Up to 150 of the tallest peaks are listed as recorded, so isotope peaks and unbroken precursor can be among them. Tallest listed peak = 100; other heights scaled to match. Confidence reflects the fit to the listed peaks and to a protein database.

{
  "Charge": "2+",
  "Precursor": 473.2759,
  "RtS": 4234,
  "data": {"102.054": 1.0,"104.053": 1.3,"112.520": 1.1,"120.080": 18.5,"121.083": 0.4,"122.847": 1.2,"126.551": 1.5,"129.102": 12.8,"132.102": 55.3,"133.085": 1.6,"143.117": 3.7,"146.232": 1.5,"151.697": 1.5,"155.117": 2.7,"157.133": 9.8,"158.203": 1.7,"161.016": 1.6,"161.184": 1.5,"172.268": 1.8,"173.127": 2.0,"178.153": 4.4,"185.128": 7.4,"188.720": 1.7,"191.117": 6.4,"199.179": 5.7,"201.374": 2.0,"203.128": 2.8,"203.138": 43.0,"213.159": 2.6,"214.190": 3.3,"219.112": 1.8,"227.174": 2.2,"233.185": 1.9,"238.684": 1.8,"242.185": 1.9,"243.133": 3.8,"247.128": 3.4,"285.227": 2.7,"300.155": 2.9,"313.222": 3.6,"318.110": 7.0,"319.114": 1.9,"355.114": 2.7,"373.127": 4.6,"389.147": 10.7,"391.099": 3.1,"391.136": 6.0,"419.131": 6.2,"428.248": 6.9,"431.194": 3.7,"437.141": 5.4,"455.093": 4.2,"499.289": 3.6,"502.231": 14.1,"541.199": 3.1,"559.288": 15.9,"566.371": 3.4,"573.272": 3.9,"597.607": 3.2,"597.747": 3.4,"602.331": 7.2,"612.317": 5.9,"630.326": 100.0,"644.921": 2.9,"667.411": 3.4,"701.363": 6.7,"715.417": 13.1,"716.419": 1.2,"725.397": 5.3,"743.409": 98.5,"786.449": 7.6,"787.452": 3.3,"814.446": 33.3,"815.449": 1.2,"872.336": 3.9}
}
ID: KLADMALAL
Estimated confidence: 99%
Mods: none
Monoisotopic mass: 944.5365 Da
Error: +0.8 ppm
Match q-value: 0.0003
From protein: Short-chain specific acyl-CoA dehydrogenase, mitochondrial (ACADS, P16219)
Precursor neutral mass: 944.537 Da
Labelled peaks:
630.33	b6
743.41	b7
132.10	y1
203.14	y2
814.45	b8
559.29	b5
715.42	a7
389.15	internal-ADMA
786.45	a8
185.13	y2-H2O
602.33	a6
318.11	internal-ADM
428.25	b4
612.32	b6-H2O
725.40	b7-H2O
431.19	internal-LADM
313.22	b3
787.45	a8 13C
214.19	a2
300.16	internal-LAD
285.23	a3
319.11	internal-ADM 13C
242.19	b2
104.05	immonium M
716.42	a7 13C
815.45	b8 13C

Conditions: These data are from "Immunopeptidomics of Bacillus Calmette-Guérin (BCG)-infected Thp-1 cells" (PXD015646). Undigested sample; no protease applied. Instrument = Orbitrap Fusion Lumos.